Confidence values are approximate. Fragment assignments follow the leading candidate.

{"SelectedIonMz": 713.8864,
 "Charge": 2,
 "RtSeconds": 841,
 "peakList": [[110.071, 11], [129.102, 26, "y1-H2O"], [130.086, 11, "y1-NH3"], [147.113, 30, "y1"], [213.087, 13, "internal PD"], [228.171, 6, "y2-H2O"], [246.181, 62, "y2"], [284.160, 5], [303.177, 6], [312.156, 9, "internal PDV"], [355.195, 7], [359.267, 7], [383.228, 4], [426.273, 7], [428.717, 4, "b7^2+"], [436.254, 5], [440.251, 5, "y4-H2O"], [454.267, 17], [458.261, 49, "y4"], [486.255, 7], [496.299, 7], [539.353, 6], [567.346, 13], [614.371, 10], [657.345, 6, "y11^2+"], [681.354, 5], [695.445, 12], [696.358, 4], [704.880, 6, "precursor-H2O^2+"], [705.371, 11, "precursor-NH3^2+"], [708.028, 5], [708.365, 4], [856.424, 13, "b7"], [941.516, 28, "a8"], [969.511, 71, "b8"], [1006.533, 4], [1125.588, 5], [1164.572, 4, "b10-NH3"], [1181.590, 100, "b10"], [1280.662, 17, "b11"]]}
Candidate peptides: {"LNQQRESIPDVK": 0.90}
Modified residues: none
Theoretical neutral mass: 1425.7576 Da
Precursor mass error: +0.5 ppm
Share of listed intensity explained: 76%
Cleavages seen: 5 of 11
Measured neutral mass: 1425.758 Da
Order not fixed by the main ion series: N2-S7, P9-D10

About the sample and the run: Sampled organism(s): Akkermansia muciniphila ATCC BAA-835. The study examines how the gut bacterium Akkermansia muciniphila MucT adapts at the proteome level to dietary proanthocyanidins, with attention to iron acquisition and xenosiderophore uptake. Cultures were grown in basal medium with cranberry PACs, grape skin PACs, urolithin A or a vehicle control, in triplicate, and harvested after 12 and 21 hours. The sample: strain: MucT (ATCC BAA-835); material: cells; medium: basal medium; treatment: vehicle control; time: 21 h. The digestion used trypsin. Instrument: Orbitrap Exploris 480 (fragmentation by HCD).